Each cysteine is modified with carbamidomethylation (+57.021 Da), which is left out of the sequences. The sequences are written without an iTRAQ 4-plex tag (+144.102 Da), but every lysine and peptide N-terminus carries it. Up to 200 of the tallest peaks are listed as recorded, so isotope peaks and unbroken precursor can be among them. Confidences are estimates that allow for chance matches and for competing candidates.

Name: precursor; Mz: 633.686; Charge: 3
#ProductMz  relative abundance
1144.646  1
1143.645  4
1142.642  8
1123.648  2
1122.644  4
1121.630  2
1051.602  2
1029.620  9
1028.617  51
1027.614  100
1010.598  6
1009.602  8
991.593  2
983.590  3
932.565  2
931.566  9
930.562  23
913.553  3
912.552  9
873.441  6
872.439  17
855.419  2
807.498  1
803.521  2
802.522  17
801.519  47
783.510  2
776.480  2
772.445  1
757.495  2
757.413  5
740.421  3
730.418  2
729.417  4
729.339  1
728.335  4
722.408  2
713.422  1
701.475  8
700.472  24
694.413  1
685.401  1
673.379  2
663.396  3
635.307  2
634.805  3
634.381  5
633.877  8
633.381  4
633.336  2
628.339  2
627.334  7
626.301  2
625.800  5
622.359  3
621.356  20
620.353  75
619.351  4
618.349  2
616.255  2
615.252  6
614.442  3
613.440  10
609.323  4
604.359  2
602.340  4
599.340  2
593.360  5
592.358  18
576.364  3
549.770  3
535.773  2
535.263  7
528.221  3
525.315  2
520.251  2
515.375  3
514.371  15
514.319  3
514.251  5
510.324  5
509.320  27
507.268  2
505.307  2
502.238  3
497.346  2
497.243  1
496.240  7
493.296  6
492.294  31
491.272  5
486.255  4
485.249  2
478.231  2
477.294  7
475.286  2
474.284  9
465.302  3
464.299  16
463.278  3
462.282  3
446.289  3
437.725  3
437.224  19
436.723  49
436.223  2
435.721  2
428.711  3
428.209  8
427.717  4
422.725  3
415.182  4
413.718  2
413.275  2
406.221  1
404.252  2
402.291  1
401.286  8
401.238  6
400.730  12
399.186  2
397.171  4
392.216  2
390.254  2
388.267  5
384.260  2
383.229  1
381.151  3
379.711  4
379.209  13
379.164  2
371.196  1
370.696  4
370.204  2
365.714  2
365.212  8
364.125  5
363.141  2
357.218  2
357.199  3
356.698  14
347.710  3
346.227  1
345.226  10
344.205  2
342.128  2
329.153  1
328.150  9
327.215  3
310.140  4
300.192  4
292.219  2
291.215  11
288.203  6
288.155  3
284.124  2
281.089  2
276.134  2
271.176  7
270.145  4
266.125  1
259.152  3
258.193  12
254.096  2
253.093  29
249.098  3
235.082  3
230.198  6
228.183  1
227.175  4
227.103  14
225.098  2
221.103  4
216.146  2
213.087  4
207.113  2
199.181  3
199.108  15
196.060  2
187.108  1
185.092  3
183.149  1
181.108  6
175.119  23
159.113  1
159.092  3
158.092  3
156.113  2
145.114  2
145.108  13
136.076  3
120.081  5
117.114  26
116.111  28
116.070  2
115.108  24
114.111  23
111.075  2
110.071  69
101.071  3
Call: LSFQHDPETSVLILR - secure, 99%
Mods: only the fixed ones
Molecular formula: C83[13C]3H139N22[15N]O25
Theoretical neutral mass: 1898.0383 Da
Intensity explained: 78%
Backbone bonds with an ion: 14 of 14
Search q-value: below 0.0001
Species: Mus musculus
Precursor neutral mass: 1898.036 Da
Labelled peaks: 101.07 = imm Q; 110.07 = imm H; 111.08 = imm H 13C; 114.11 = reporter ion; 115.11 = reporter ion; 116.11 = reporter ion; 117.11 = reporter ion; 120.08 = imm F; 145.11 = tag ion; 158.09 = y1-NH3; 159.11 = internal SV-CO; 175.12 = y1; 185.09 = internal DP-CO; 187.11 = internal SV; 199.11 = internal PE-CO; 199.18 = internal LI-CO; 213.09 = internal DP; 225.10 = internal HD-CO; 227.10 = internal PE; 227.18 = internal LI; 230.20 = a1; 253.09 = internal HD; 254.10 = internal HD 13C; 258.19 = b1; 266.13 = internal QH; 270.15 = internal TSV-H2O; 271.18 = y2-NH3; 276.13 = internal FQ; 288.16 = internal TSV; 288.20 = y2; 300.19 = internal SVL; 310.14 = internal PET-H2O; 327.22 = b2-H2O; 328.15 = internal PET; 329.15 = internal PET 13C; 342.13 = internal DPE; 345.23 = b2; 346.23 = b2 13C; 370.20 = b5-H2O^2+; 370.70 = b5-NH3^2+; 371.20 = b5-NH3^2+ 13C; 379.21 = b5^2+; 379.71 = b5^2+ 13C; 381.15 = internal QHD; 384.26 = y3-NH3; 401.24 = internal TSVL; 401.29 = y3; 402.29 = y3 13C; 413.28 = internal SVLI; 415.18 = internal PETS; 427.72 = b6-H2O^2+; 428.21 = b6-NH3^2+; 428.71 = b6-NH3^2+ 13C; 436.72 = b6^2+; 437.22 = b6^2+ 13C; 437.73 = b6^2+ 13C2; 464.30 = a3; 465.30 = a3 13C; 474.28 = b3-H2O; 475.29 = b3-H2O 13C; 485.25 = b7^2+; 492.29 = b3; 493.30 = b3 13C; 497.35 = y4-NH3; 505.31 = y9-H2O^2+; 514.25 = internal PETSV; 514.37 = y4; 515.38 = y4 13C; 528.22 = internal FQHD; 549.77 = b8^2+; 592.36 = a4; 593.36 = a4 13C; 602.34 = b4-H2O; 613.44 = y5; 614.44 = y5 13C; 620.35 = b4; 621.36 = b4 13C; 622.36 = b4 13C2; 627.33 = internal PETSVL; 628.34 = internal PETSVL 13C; 700.47 = y6; 701.48 = y6 13C; 729.42 = a5; 730.42 = a5 13C; 757.41 = b5; 783.51 = y7-H2O; 801.52 = y7; 802.52 = y7 13C; 803.52 = y7 13C2; 855.42 = b6-NH3; 872.44 = b6; 873.44 = b6 13C; 912.55 = y8-H2O; 913.55 = y8-H2O 13C; 930.56 = y8; 931.57 = y8 13C; 932.57 = y8 13C2; 1009.60 = y9-H2O; 1010.60 = y9-H2O 13C; 1027.61 = y9; 1028.62 = y9 13C; 1029.62 = y9 13C2; 1142.64 = y10; 1143.65 = y10 13C; 1144.65 = y10 13C2

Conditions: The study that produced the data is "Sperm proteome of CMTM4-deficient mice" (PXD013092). Material from Mus musculus was analysed. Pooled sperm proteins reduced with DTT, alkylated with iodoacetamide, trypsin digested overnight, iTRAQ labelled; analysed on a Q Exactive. Conditions of this sample: material: sperm; itraq mix: Cmtm4 knockout and wild type. The peptides result from digestion with trypsin. Data were collected on Q Exactive.